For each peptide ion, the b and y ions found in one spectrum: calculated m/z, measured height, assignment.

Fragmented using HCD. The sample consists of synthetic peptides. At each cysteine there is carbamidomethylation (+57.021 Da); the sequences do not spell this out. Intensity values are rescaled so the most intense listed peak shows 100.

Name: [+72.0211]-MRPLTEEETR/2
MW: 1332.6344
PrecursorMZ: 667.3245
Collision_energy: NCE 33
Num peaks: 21
175.119 29 y1
204.069 8 b1
276.167 79 y2
360.170 53 b2
405.209 11 y3
457.223 1 b3
465.223 1 b7++
487.743 18 y8++
534.252 14 y4
565.794 2 y9++
570.307 4 b4
580.269 1 b9++
663.294 7 y5
671.354 5 b5
764.342 18 y6
800.397 18 b6
877.426 8 y7
929.440 23 b7
974.479 100 y8
1058.482 63 b8
1159.530 9 b9

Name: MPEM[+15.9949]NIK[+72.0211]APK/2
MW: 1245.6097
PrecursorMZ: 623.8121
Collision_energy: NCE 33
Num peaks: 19
147.113 24 y1
229.101 7 b2
244.166 72 y2
315.203 28 y3
358.143 12 b3
445.244 1 y7++
466.714 1 b7++
505.179 3 b4
509.766 3 y8++
515.319 26 y4
558.292 100 y9++
619.221 4 b5
628.403 8 y5
732.305 6 b6
742.446 18 y6
889.481 20 y7
1003.459 5 b8
1018.524 26 y8
1115.577 18 y9

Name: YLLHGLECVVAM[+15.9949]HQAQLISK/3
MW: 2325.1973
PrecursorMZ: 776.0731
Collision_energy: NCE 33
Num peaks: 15
147.113 62 y1
234.145 100 y2
277.155 55 b2
347.229 40 y3
460.313 18 y4
462.767 27 y8++
527.298 29 b4
536.284 12 y9++
571.803 18 y10++
659.409 34 y6
697.403 14 b6
787.467 34 y7
826.446 17 b7
924.526 46 y8
1142.599 27 y10

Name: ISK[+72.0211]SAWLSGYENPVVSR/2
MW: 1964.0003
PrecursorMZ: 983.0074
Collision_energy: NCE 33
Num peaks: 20
175.119 10 y1
201.123 4 b2
262.151 13 y2
361.219 6 y3
401.239 3 b3
460.288 2 y4
488.271 3 b4
557.341 16 y5
559.309 4 b5
671.383 15 y6
745.388 5 b6
800.426 12 y7
858.472 3 b7
963.489 10 y8
1020.511 45 y9
1107.543 100 y10
1220.627 64 y11
1406.706 45 y12
1477.743 19 y13
1564.775 22 y14

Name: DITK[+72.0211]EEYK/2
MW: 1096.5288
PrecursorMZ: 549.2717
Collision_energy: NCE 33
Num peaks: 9
147.113 35 y1
229.118 26 b2
310.176 26 y2
330.166 5 b3
435.216 13 y6++
439.219 8 y3
568.261 27 y4
768.377 32 y5
869.425 100 y6